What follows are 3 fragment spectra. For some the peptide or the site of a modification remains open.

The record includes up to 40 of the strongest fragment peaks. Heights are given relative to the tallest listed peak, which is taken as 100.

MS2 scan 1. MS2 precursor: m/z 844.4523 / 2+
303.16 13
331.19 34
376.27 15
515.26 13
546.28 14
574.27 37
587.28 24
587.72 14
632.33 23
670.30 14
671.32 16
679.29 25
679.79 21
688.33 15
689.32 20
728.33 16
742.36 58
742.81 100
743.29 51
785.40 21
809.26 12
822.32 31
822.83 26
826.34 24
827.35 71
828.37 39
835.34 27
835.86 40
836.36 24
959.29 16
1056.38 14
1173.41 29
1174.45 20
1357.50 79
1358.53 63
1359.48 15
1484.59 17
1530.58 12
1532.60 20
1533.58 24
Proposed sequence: [TMT6plex]-TPSPNSNEQQK[TMT6plex] 0.90
Labelled peaks:
303.16 13 a(1)
331.19 34 b(1)
376.27 15 y(1)
515.26 13 b(3)
546.28 14 unknown
574.27 37 unknown
587.28 24 y(8)(2+)
587.72 14 unknown
632.33 23 y(3)
670.30 14 y(10)-18(2+)
671.32 16 unknown
679.29 25 y(10)(2+)
679.79 21 unknown
688.33 15 unknown
689.32 20 unknown
728.33 16 unknown
742.36 58 unknown
742.81 100 unknown
743.29 51 unknown
785.40 21 a(6)
809.26 12 unknown
822.32 31 unknown
822.83 26 unknown
826.34 24 unknown
827.35 71 unknown
828.37 39 unknown
835.34 27 p-18(2+)
835.86 40 unknown
836.36 24 unknown
959.29 16 unknown
1056.38 14 b(8)
1173.41 29 y(8)
1174.45 20 y(8)+i
1357.50 79 y(10)
1358.53 63 y(10)+i
1359.48 15 unknown
1484.59 17 unknown
1530.58 12 unknown
1532.60 20 unknown
1533.58 24 unknown

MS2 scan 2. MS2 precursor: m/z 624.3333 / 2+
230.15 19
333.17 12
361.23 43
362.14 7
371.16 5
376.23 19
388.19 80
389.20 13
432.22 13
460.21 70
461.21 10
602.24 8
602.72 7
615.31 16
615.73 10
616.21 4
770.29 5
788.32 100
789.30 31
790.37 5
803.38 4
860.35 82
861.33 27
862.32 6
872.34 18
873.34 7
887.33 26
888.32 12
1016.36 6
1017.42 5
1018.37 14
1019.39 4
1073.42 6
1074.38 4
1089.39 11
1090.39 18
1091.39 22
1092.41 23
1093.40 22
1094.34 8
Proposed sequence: not identified

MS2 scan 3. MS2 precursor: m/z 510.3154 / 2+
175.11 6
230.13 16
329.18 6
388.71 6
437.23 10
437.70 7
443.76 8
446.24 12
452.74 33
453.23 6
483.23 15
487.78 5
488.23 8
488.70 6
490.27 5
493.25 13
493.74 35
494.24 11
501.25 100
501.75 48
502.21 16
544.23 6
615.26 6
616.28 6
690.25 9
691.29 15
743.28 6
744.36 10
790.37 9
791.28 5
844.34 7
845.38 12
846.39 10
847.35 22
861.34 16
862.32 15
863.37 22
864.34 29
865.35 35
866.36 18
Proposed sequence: no confident match

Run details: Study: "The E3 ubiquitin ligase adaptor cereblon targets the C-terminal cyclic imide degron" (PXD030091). Organisms in this study: Homo sapiens and Bos taurus. Experimental condition: strain: MM.1S; material: cultured cells; extract: tryptic peptides, high-pH reversed-phase fraction; fraction: 8. The proteins had been digested by trypsin. Precursors were fragmented using CID; instrument: Orbitrap Fusion Lumos. The fragment scans are low resolution (about ±0.5 m/z).